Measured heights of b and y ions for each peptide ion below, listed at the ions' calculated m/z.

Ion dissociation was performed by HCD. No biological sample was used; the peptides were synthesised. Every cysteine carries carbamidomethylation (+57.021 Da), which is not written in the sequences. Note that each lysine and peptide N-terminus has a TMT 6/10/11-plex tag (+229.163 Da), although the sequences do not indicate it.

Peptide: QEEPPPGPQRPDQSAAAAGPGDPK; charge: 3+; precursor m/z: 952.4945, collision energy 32
m_z:358.229, abundance:6.0, annotation:b1
m_z:376.276, abundance:3.0, annotation:y1
m_z:473.328, abundance:100.0, annotation:y2
m_z:487.271, abundance:9.0, annotation:b2
m_z:616.314, abundance:32.0, annotation:b3
m_z:673.357, abundance:4.0, annotation:b10++
m_z:713.367, abundance:5.0, annotation:b4
m_z:742.430, abundance:3.0, annotation:y5
m_z:779.397, abundance:26.0, annotation:b12++
m_z:799.451, abundance:4.0, annotation:y6
m_z:843.426, abundance:2.0, annotation:b13++
m_z:870.488, abundance:3.0, annotation:y7
m_z:886.942, abundance:2.0, annotation:b14++
m_z:922.460, abundance:3.0, annotation:b15++
m_z:941.525, abundance:2.0, annotation:y8
m_z:957.979, abundance:5.0, annotation:b16++
m_z:964.494, abundance:2.0, annotation:b7
m_z:993.498, abundance:8.0, annotation:b17++
m_z:1023.532, abundance:2.0, annotation:y19++
m_z:1029.016, abundance:9.0, annotation:b18++
m_z:1057.527, abundance:6.0, annotation:b19++
m_z:1072.058, abundance:3.0, annotation:y20++
m_z:1120.585, abundance:22.0, annotation:y21++
m_z:1134.564, abundance:2.0, annotation:b21++
m_z:1185.106, abundance:2.0, annotation:y22++
m_z:1192.077, abundance:81.0, annotation:b22++
m_z:1249.627, abundance:4.0, annotation:y23++
m_z:1298.690, abundance:4.0, annotation:y12
m_z:1557.786, abundance:1.0, annotation:b12

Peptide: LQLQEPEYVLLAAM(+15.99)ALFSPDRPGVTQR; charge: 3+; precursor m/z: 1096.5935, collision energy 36
m_z:175.119, abundance:38.0, annotation:y1
m_z:303.178, abundance:6.0, annotation:y2
m_z:329.188, abundance:1.0, annotation:y6++
m_z:343.254, abundance:57.0, annotation:b1
m_z:404.225, abundance:5.0, annotation:y3
m_z:407.238, abundance:100.0, annotation:y7++
m_z:471.313, abundance:64.0, annotation:b2
m_z:503.294, abundance:2.0, annotation:y4
m_z:513.278, abundance:14.0, annotation:y9++
m_z:556.794, abundance:3.0, annotation:y10++
m_z:560.315, abundance:2.0, annotation:y5
m_z:584.397, abundance:32.0, annotation:b3
m_z:630.328, abundance:3.0, annotation:y11++
m_z:657.368, abundance:39.0, annotation:y6
m_z:686.870, abundance:4.0, annotation:y12++
m_z:712.456, abundance:41.0, annotation:b4
m_z:722.389, abundance:25.0, annotation:y13++
m_z:813.469, abundance:30.0, annotation:y7
m_z:841.498, abundance:80.0, annotation:b5
m_z:923.486, abundance:1.0, annotation:y17++
m_z:928.496, abundance:2.0, annotation:y8
m_z:938.551, abundance:2.0, annotation:b6
m_z:1025.549, abundance:4.0, annotation:y9
m_z:1067.593, abundance:27.0, annotation:b7
m_z:1112.581, abundance:3.0, annotation:y10
m_z:1224.141, abundance:1.0, annotation:y22++
m_z:1230.657, abundance:14.0, annotation:b8
m_z:1259.649, abundance:2.0, annotation:y11
m_z:1288.662, abundance:1.0, annotation:y23++
m_z:1329.725, abundance:13.0, annotation:b9
m_z:1372.733, abundance:2.0, annotation:y12
m_z:1442.778, abundance:25.0, annotation:b24++
m_z:1443.770, abundance:14.0, annotation:y13
m_z:1555.893, abundance:3.0, annotation:b11
m_z:1626.930, abundance:3.0, annotation:b12

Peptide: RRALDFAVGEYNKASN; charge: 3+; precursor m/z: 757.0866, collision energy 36
m_z:133.061, abundance:3.0, annotation:y1
m_z:220.093, abundance:2.0, annotation:y2
m_z:271.690, abundance:3.0, annotation:b2++
m_z:307.208, abundance:2.0, annotation:b3++
m_z:363.750, abundance:4.0, annotation:b4++
m_z:386.271, abundance:1.0, annotation:b1
m_z:421.264, abundance:100.0, annotation:b5++
m_z:494.798, abundance:8.0, annotation:b6++
m_z:530.317, abundance:12.0, annotation:b7++
m_z:579.851, abundance:7.0, annotation:b8++
m_z:608.362, abundance:4.0, annotation:b9++
m_z:648.388, abundance:6.0, annotation:y4
m_z:672.883, abundance:13.0, annotation:b10++
m_z:754.415, abundance:3.0, annotation:b11++
m_z:762.431, abundance:8.0, annotation:y5
m_z:811.436, abundance:5.0, annotation:b12++
m_z:841.521, abundance:5.0, annotation:b5
m_z:925.494, abundance:8.0, annotation:y6
m_z:1054.537, abundance:2.0, annotation:y7
m_z:1111.558, abundance:9.0, annotation:y8
m_z:1210.627, abundance:3.0, annotation:y9
m_z:1428.732, abundance:5.0, annotation:y11